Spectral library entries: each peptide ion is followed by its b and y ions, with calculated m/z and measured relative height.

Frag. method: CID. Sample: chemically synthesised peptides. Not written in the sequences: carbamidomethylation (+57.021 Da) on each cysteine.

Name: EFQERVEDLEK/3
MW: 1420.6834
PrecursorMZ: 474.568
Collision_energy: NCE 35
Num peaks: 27
147.113 1 y1
195.123 1 y3^2
252.637 1 y4^2
276.155 3 y2
277.118 2 b2
317.158 4 y5^2
345.664 1 b5^2
366.692 3 y6^2
389.239 4 y3
395.198 2 b6^2
405.177 1 b3
444.743 54 y7^2
504.266 21 y4
509.264 100 y8^2
517.233 4 b8^2
534.219 1 b4
573.293 13 y9^2
573.775 9 b9^2
633.309 40 y5
638.296 4 b10^2
646.828 2 y10^2
690.321 1 b5
732.377 6 y6
789.389 1 b6
888.479 1 y7
918.432 1 b7
1017.521 1 y8

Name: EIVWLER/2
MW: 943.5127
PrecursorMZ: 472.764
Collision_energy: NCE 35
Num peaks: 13
175.119 8 y1
243.134 10 b2
302.166 5 y4^2
304.162 45 y2
342.202 6 b3
351.700 42 y5^2
417.246 100 y3
528.282 2 b4
603.325 93 y4
641.366 2 b5
702.393 33 y5
770.408 1 b6
815.477 1 y6

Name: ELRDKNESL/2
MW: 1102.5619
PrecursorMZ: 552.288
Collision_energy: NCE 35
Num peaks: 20
219.134 9 y2
243.134 1 b2
348.177 2 y3
353.174 1 y6^2
378.704 8 b6^2
399.235 8 b3
431.225 7 y7^2
443.225 26 b7^2
462.219 4 y4
486.741 36 b8^2
487.767 100 y8^2
514.262 14 b4
590.314 7 y5
642.357 18 b5
705.341 6 y6
756.400 13 b6
861.442 4 y7
885.442 14 b7
972.474 1 b8
974.527 1 y8

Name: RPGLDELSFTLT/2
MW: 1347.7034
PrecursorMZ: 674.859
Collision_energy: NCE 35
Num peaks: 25
233.150 2 y2
254.161 1 b2
311.183 1 b3
334.197 1 y3
334.672 1 b6^2
391.214 1 b7^2
424.267 1 b4
434.730 1 b8^2
481.266 2 y4
508.264 1 b9^2
539.294 1 b5
558.788 21 b10^2
568.298 2 y5
615.330 100 b11^2
668.336 1 b6
681.382 1 y6
781.420 5 b7
810.424 1 y7
868.452 4 b8
925.451 1 y8
1015.521 10 b9
1038.535 1 y9
1095.557 1 y10
1116.568 14 b10
1229.652 1 b11

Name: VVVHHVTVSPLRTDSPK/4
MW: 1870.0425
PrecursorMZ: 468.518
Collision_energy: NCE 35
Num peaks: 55
147.113 1 y1
166.102 1 y3^2
191.448 1 b5^3
199.144 25 b2
218.139 1 b4^2
223.616 1 y4^2
224.471 1 b6^3
235.129 1 y6^3
244.166 1 y2
258.154 1 b7^3
272.824 1 y7^3
274.140 1 y5^2
286.669 2 b5^2
291.176 1 b8^3
298.213 1 b3
305.175 1 y8^3
331.198 12 y3
334.186 1 y9^3
336.203 9 b6^2
352.190 1 y6^2
352.538 1 b10^3
367.208 1 y10^3
390.233 1 b11^3
400.891 1 y11^3
408.732 1 y7^2
433.914 4 y12^3
435.271 2 b4
436.261 3 b8^2
442.266 1 b12^3
446.225 1 y4
479.777 24 b9^2
528.303 1 b10^2
543.302 6 b15^3
547.272 19 y5
550.309 8 y10^2
572.330 12 b5
575.653 2 b16^3
600.833 33 y11^2
650.367 16 y12^2
662.896 1 b12^2
703.373 1 y6
713.420 1 b13^2
718.896 100 y13^2
770.933 1 b14^2
772.446 1 b7
787.426 2 y14^2
814.449 1 b15^2
816.457 1 y7
871.515 1 b8
886.494 1 y16^2
913.510 1 y8
958.547 1 b9
1000.542 1 y9
1099.611 1 y10
1200.658 1 y11

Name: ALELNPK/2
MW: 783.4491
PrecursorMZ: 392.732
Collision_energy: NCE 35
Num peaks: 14
147.113 1 y1
185.128 35 b2
236.150 1 y4^2
244.166 4 y2
300.671 1 y5^2
314.171 8 b3
357.213 6 y6^2
358.208 6 y3
427.255 3 b4
471.293 20 y4
541.298 3 b5
600.335 100 y5
638.351 1 b6
713.419 1 y6

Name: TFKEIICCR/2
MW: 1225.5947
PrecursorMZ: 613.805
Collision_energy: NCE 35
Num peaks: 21
175.119 1 y1
249.123 4 b2
304.636 1 y4^2
310.176 1 b5^2
335.150 6 y2
361.178 1 y5^2
377.218 7 b3
489.747 100 y7^2
495.180 37 y3
506.261 39 b4
526.749 1 b8^2
563.281 9 y8^2
608.264 49 y4
619.345 2 b5
721.348 69 y5
732.429 15 b6
850.391 94 y6
892.460 3 b7
978.486 21 y7
1052.490 2 b8
1125.554 1 y8

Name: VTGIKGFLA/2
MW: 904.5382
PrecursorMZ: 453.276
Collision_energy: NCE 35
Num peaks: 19
201.123 36 b2
203.139 6 y2
258.145 1 b3
278.676 1 b6^2
350.207 1 y3
352.211 1 b7^2
353.218 1 y7^2
371.229 14 b4
403.742 5 y8^2
407.229 4 y4
408.753 40 b8^2
499.324 4 b5
535.324 9 y5
556.345 1 b6
648.408 3 y6
703.414 17 b7
705.429 100 y7
806.477 11 y8
816.498 39 b8

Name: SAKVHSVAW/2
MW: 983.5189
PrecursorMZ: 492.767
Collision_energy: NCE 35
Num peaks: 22
159.076 15 b2
205.097 71 y1
262.153 1 b5^2
276.134 100 y2
287.171 4 b3
300.150 1 y5^2
305.669 4 b6^2
355.203 12 b7^2
375.203 3 y3
386.240 16 b4
390.722 76 b8^2
413.732 32 y7^2
449.251 7 y8^2
462.235 21 y4
523.299 54 b5
599.294 19 y5
610.331 10 b6
698.362 12 y6
709.399 92 b7
780.436 84 b8
826.457 11 y7
897.494 1 y8

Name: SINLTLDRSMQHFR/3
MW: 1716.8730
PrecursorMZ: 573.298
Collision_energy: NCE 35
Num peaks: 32
175.119 1 y1
201.123 6 b2
230.127 1 y3^2
294.156 1 y4^2
315.166 6 b3
322.187 1 y2
359.676 1 y5^2
403.192 1 y6^2
428.250 3 b4
457.259 1 b8^2
459.246 3 y3
481.243 8 y7^2
500.775 7 b9^2
529.298 4 b5
538.756 6 y8^2
587.305 3 y4
595.298 5 y9^2
630.324 1 b11^2
642.382 1 b6
645.822 36 y10^2
698.854 2 b12^2
702.364 18 y11^2
718.345 1 y5
757.409 2 b7
759.386 100 y12^2
772.388 2 b13^2
805.377 1 y6
815.928 1 y13^2
913.510 2 b8
961.478 1 y7
1000.542 3 b9
1259.641 1 b11

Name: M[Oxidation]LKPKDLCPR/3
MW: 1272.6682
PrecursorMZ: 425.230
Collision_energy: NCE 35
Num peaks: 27
136.589 1 y2^2
175.119 11 y1
195.114 1 b3^2
216.605 4 y3^2
243.641 1 b4^2
261.127 11 b2
272.172 36 y2
273.147 13 y4^2
330.660 6 y5^2
365.202 31 b6^2
389.222 13 b3
394.708 13 y6^2
432.202 42 y3
443.234 100 y7^2
486.274 3 b4
501.759 9 b8^2
507.282 54 y8^2
545.286 40 y4
550.286 6 b9^2
563.824 20 y9^2
614.369 17 b5
660.313 37 y5
729.396 4 b6
788.408 3 y6
842.480 1 b7
885.461 6 y7
1013.556 1 y8

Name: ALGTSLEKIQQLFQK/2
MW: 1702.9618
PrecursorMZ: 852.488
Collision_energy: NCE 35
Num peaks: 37
242.150 1 b3
275.171 8 y2
343.198 3 b4
422.240 41 y3
430.230 4 b5
457.271 1 b9^2
516.814 3 y8^2
521.301 4 b10^2
535.324 28 y4
543.314 7 b6
581.335 2 y9^2
585.330 7 b11^2
637.877 10 y10^2
641.872 15 b12^2
663.382 35 y5
672.356 19 b7
681.393 28 y11^2
715.406 8 b13^2
731.917 19 y12^2
760.428 100 y13^2
779.435 12 b14^2
791.441 57 y6
800.451 20 b8
816.970 21 y14^2
904.525 76 y7
913.535 66 b9
1032.620 78 y8
1041.594 42 b10
1161.663 63 y9
1169.652 30 b11
1274.747 26 y10
1282.737 50 b12
1361.779 19 y11
1429.805 39 b13
1462.826 3 y12
1519.848 6 y13
1557.864 12 b14

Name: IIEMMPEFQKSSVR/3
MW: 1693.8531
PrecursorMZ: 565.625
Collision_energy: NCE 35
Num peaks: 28
175.119 1 y1
181.113 1 y3^2
227.175 7 b2
274.187 1 y2
356.218 3 b3
361.219 1 y3
426.240 1 y7^2
448.251 1 y4
487.258 2 b4
490.762 1 y8^2
539.288 10 y9^2
576.346 1 y5
604.808 9 y10^2
618.299 3 b5
624.312 1 b10^2
667.828 1 b11^2
670.328 10 y11^2
704.405 1 y6
711.344 1 b12^2
715.352 1 b6
734.850 100 y12^2
760.878 1 b13^2
791.392 6 y13^2
844.394 1 b7
851.473 1 y7
991.463 1 b8
1077.569 1 y9
1119.521 1 b9

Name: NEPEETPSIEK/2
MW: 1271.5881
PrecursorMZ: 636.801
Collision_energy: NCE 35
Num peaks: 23
244.093 11 b2
276.155 1 y2
287.166 1 y5^2
341.146 1 b3
389.239 1 y3
402.211 1 y7^2
466.732 1 y8^2
470.188 1 b4
476.271 1 y4
515.259 100 y9^2
573.324 6 y5
579.780 2 y10^2
599.231 2 b5
674.372 5 y6
700.278 2 b6
797.331 1 b7
803.415 2 y7
884.363 1 b8
932.457 1 y8
997.447 1 b9
1029.510 61 y9
1126.490 1 b10
1158.552 1 y10